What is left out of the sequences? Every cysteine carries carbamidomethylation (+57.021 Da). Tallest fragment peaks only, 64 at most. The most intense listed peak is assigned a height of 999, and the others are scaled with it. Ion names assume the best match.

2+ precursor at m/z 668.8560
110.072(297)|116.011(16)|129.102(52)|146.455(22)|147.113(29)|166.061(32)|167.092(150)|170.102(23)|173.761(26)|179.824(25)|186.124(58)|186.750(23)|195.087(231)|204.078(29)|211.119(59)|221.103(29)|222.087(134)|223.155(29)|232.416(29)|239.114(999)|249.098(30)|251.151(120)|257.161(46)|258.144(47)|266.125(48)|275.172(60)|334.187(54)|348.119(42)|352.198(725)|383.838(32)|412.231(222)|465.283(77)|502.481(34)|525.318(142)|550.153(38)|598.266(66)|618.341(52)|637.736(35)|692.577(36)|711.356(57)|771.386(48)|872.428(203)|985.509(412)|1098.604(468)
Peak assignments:
| m/z | ion |
|---|---|
| 147.113 | y1 +K |
| 275.172 | y2 +Q |
| 412.231 | y3 +H |
| 525.318 | y4 +L |
| 771.386 | y6 +MD |
| 872.428 | y7 +T |
| 985.509 | y8 +I |
| 1098.604 | y9 +I |
| 618.341 | y10++ +H |
| 239.114 | b2 +TH |
| 352.198 | b3 +I |
| 465.283 | b4 +I |
| 129.102 | y1-H2O |
| 257.161 | y2-H2O |
| 258.144 | y2-NH3 |
| 221.103 | b2-H2O |
| 334.187 | b3-H2O |
| 211.119 | a2 |
| 223.155 | internal-HI-CO |
| 251.151 | internal-HI |
| 266.125 | internal-HQ |
| 110.072 | immonium H |
Top hit: THIITMDLHQK (50%) / THLITMDLHQK (50%)
Mass alone cannot separate the I and L versions.
Neutral mass: 1335.697 Da

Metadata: The sample was prepared from Homo sapiens. MS2 fragmentation method: HCD.